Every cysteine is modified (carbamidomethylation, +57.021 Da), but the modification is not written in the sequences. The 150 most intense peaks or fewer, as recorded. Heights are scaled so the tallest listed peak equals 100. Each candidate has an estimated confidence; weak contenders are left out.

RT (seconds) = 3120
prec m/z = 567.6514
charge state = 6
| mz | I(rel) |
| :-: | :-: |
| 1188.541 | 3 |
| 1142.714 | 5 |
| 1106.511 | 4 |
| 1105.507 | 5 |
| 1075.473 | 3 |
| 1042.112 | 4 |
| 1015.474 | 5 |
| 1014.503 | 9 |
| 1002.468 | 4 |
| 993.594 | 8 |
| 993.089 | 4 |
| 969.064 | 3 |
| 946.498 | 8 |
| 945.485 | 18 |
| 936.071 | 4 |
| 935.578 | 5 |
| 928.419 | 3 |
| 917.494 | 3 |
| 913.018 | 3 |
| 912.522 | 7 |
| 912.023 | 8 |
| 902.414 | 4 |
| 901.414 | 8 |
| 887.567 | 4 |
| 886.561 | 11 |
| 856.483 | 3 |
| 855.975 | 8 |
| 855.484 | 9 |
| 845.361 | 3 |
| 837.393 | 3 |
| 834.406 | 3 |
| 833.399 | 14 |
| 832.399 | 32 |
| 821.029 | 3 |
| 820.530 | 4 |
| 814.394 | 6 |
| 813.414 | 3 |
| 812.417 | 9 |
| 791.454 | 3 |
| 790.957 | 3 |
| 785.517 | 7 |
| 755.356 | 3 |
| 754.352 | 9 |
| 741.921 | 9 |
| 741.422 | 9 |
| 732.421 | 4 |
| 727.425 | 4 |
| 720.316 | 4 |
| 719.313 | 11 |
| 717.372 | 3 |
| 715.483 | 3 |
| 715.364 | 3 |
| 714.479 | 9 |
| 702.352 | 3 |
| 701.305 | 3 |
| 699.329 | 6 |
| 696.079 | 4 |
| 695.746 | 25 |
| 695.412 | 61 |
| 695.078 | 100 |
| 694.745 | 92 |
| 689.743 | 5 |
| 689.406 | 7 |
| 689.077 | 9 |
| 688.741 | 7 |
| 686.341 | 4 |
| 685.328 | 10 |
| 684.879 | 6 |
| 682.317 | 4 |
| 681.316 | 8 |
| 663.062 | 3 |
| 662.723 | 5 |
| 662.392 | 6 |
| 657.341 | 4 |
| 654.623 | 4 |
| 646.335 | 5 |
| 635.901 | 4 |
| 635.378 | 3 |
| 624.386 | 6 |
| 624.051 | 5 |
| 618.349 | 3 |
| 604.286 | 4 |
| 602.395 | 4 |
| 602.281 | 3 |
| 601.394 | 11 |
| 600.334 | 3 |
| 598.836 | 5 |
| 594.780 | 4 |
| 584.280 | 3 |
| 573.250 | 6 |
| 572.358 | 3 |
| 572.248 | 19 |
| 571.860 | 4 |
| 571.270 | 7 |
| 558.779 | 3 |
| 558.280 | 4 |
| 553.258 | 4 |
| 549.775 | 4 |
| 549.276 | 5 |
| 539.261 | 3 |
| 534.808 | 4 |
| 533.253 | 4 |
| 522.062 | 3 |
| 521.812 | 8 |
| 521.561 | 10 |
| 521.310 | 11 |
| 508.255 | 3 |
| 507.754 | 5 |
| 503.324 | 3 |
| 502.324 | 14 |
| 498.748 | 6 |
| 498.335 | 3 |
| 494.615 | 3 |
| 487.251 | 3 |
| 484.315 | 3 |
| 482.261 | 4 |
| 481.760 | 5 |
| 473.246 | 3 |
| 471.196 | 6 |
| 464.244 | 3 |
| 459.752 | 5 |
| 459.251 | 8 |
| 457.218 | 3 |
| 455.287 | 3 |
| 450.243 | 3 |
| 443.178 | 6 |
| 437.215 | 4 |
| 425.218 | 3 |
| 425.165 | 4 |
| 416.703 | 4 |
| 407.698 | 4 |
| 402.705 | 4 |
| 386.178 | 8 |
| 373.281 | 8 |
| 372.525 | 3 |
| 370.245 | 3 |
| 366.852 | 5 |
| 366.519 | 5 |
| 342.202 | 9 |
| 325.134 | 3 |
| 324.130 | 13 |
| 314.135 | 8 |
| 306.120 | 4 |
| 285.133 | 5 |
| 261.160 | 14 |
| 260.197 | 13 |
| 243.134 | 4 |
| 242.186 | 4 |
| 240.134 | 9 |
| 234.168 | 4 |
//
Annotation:
- y2, 260.197
- y3, 373.281
- y4, 502.324
- y5, 601.394
- y6, 714.479
- y7, 785.517
- y8, 886.561
- y10, 1142.714
- y10^2, 571.860
- y14^2, 820.530
- y16^2, 935.578
- y16^3, 624.051
- y17^2, 993.089
- y17^3, 662.392
- y18^3, 694.745
- b2, 261.160
- b5, 646.335
- b6, 717.372
- b7, 832.399
- b7^2, 416.703
- b8, 945.485
- b8^2, 473.246
- b9, 1105.507
- b9^2, 553.258
- y2-H2O, 242.186
- y4-H2O, 484.315
- b7-H2O, 814.394
- b7-H2O^2, 407.698
- b8-H2O^2, 464.244
- b10-H2O, 1188.541
- b10-H2O^2, 594.780
- a8, 917.494
- int(EL), 243.134
- int(FH), 285.133
- int(PDT), 314.135
- int(HAD), 324.130
- int(LVE), 342.202
- int(KQI), 370.245
- int(HADI), 437.215
- int(PDTE), 443.178
- int(LVEL), 455.287
- int(TFHA), 457.218
- int(FHAD), 471.196
- int(TEKQ), 487.251
- int(FTFH), 533.253
- int(PDTEK), 571.270
- int(PDTEKQ), 699.329
- int(HAD) 13C, 325.134
- y4 13C, 503.324
- y10^2 13C, 572.358
- y5 13C, 602.395
- y16^3 13C, 624.386
- y17^3 13C, 662.723
- y17^3 13C2, 663.062
- y18^3 13C, 695.078
- y18^3 13C2, 695.412
- y18^3 13C3, 695.746
- y6 13C, 715.483
- y14^2 13C, 821.029
- b7 13C, 833.399
- b7 13C2, 834.406
- y8 13C, 887.567
- y16^2 13C, 936.071
- y17^2 13C, 993.594
- b9 13C, 1106.511
Top hit: LFTFHADICTLPDTEKQIKKQTALVELLK
Confidence in the match: very strong, 99%
Elemental formula: C155H254N38O45S
Theoretical neutral mass: 3399.8476 Da
Precursor error: +5.0 ppm
Bond coverage: 18 of 28
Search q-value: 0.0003
From protein: Albumin (ALB, P02769)
Location: 529-557
Measured neutral mass: 3399.865 Da
Order taken from the database: L1-F2, T3-H5, T10-L11, T14-E15, K16-K19, K20-Q21, L28-K29

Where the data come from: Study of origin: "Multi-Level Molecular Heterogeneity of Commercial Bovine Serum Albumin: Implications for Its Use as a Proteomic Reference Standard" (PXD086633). The biological source of the sample is Bos taurus. Conditions of this sample: material: commercial serum albumin preparation; commercial source: Merck-Sigma; extract: reduced, carbamidomethylated, trypsin digest. Protein cleavage by trypsin. Note that the data were acquired on Q Exactive with HCD fragmentation.